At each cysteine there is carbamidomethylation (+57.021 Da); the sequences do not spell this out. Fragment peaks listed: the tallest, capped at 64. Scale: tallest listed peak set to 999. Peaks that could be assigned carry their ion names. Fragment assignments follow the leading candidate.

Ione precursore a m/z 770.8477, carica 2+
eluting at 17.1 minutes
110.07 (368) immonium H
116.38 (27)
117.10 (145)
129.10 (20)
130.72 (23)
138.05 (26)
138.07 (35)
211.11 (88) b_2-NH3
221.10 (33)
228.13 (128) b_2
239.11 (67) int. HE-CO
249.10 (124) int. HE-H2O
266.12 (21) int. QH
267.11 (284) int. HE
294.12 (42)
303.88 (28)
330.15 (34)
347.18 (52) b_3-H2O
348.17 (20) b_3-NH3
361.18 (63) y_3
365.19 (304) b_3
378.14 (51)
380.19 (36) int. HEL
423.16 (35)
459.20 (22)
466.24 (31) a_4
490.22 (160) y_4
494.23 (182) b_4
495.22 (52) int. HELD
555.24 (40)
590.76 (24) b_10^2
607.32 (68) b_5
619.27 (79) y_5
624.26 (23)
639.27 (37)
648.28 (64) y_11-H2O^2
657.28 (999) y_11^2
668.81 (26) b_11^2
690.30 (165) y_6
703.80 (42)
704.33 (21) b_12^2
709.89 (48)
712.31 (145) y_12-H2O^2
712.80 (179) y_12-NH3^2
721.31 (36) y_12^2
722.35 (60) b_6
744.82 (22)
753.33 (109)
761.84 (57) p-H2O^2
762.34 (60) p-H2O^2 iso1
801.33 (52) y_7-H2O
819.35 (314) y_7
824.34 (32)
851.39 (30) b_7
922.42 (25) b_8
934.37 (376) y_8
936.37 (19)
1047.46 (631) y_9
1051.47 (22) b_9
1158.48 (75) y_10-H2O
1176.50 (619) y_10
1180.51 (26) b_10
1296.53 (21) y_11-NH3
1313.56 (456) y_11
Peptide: VQHELDEAEERAD
Reliability: confident, 99%
Other possibilities: none found
Modifications: none; Molecular formula: C62H97N19O27; Theoretical neutral mass: 1539.6801 Da; Matched intensity: 88%; Precursor neutral mass: 1539.681 Da; Residues whose order the peaks leave open: none

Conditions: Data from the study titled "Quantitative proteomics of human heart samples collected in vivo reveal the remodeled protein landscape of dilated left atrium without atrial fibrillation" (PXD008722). Sample source (organism): Homo sapiens. Enzyme: trypsin. MS instrument: Q Exactive | fragmentation: HCD.